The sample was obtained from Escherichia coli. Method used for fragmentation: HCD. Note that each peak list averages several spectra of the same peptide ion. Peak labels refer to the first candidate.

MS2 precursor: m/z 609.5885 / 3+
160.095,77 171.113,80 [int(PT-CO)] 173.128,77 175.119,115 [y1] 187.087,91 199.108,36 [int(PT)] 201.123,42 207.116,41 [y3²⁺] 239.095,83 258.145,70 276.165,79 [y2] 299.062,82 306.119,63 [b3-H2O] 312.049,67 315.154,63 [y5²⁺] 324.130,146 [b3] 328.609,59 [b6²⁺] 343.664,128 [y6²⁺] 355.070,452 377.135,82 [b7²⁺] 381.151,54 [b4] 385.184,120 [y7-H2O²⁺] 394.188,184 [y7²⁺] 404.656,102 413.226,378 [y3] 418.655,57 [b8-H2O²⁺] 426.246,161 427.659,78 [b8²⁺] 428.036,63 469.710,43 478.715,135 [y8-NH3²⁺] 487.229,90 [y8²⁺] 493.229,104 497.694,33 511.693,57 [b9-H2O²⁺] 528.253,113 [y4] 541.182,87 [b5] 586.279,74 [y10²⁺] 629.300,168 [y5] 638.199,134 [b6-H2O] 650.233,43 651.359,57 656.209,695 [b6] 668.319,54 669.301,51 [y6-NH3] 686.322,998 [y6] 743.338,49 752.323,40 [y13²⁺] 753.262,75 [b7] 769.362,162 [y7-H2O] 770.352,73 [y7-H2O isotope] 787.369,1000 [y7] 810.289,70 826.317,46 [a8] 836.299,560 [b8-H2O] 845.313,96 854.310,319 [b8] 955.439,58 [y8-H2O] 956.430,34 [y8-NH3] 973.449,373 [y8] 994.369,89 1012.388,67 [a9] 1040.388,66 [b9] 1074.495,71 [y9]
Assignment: ADHGC[Carbamidomethyl]DPTWTGTDHTR
Reliability: high, 99%
Modifications: carbamidomethylation on C5
Elemental formula: C74H107N25O28S
Calculated mass: 1825.7438 Da
Backbone bonds with an ion: 13 of 15
Source protein: Phosphopentomutase (deoB, P0A6K6)
Protein positions: 346-361
Residues the ladder does not order: A1-H3